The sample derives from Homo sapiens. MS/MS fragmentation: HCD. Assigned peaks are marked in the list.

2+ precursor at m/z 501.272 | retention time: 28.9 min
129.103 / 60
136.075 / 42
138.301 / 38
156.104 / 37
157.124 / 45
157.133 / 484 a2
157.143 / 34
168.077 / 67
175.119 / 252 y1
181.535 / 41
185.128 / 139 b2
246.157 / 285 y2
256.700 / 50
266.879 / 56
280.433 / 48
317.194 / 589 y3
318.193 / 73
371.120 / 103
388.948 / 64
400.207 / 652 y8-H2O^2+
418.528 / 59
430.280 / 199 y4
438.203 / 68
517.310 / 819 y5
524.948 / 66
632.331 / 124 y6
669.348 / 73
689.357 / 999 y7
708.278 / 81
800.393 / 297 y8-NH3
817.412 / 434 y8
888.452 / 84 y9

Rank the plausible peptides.
#1 LAQGDSLAAR - near certain, 99%